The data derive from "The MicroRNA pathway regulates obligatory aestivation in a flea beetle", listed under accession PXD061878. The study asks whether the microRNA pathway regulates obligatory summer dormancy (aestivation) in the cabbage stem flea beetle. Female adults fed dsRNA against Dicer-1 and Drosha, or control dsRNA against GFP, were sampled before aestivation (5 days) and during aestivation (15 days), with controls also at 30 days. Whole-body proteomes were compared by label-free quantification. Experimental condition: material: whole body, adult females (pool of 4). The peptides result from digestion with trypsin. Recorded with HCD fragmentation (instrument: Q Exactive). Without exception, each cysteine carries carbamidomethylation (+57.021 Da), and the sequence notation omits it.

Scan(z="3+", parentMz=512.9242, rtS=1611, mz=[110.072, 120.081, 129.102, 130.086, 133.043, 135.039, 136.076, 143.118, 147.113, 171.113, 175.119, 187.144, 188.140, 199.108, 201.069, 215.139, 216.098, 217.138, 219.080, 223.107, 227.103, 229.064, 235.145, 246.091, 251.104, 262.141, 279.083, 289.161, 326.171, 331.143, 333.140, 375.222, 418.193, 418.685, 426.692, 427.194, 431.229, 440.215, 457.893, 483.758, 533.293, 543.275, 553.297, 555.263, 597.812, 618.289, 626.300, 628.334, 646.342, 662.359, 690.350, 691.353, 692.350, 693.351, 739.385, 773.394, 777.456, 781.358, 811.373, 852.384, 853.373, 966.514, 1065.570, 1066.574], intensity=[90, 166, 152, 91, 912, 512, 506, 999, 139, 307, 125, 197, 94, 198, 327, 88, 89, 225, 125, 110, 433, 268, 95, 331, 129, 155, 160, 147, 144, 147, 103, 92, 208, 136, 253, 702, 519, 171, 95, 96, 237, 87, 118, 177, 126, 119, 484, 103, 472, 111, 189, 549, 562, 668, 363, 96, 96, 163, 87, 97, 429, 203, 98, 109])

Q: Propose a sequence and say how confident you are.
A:
1. MNPEVNIIAHENR, probability 0.99

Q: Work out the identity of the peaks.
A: imm. H (110.072) | y1 (175.119) | b2-NH3 (229.064) | b2 (246.091) | y2 (289.161) | internal PEV (326.171) | y11³⁺ (431.229) | internal NPEV (440.215) | y8²⁺ (483.758) | y9²⁺ (533.293) | internal PEVNI (553.297) | y4 (555.263) | y10²⁺ (597.812) | y5 (626.300) | y11²⁺ (646.342) | y6 (739.385) | b7-NH3 (781.358) | y8 (966.514) | y9 (1065.570) | y9 M+1 (1066.574)